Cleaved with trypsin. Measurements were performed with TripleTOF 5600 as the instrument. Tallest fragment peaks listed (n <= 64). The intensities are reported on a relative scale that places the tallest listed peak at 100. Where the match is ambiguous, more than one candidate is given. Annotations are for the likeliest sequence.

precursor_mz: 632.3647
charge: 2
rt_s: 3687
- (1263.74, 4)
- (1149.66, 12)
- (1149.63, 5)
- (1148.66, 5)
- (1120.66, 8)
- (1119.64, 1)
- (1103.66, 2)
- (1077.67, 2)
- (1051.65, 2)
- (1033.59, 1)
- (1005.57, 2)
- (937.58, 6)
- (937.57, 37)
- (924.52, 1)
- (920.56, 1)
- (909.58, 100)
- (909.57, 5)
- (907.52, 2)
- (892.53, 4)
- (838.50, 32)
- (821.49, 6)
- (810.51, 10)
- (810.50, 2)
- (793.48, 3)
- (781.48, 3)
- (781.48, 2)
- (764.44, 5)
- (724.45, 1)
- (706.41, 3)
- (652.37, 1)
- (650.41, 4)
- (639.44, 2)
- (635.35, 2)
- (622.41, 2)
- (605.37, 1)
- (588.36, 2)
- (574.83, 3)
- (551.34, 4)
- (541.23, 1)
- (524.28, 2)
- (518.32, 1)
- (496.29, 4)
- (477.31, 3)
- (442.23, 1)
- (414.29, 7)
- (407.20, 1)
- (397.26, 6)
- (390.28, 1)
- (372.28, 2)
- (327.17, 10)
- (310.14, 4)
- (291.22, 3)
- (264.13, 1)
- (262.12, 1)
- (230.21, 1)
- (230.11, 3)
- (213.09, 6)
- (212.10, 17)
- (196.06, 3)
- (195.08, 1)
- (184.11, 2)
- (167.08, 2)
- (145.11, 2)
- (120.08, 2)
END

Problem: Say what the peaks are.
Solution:
intact tag	145.11
y2-H2O	212.10
y2	230.11
y3-NH3	310.14
y3	327.17
b2-NH3	397.26
b2	414.29
b4-NH3	551.34
b11^2	574.83
b5-NH3	650.41
b6	724.45
b7-NH3	764.44
b7	781.48
a8	810.51
b8-NH3	821.49
b8	838.50
a9	909.57
b9	937.57
b11	1148.66

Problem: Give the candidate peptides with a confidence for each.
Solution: [iTRAQ4plex]-LRPGVGGGVPNP
Est. probability: 0.99
Lower-ranked matches: none in contention

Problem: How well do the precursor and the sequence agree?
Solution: Calculation gives m/z 632.3681, hence an error of -5.4 ppm.

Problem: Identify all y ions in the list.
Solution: y2 and y3.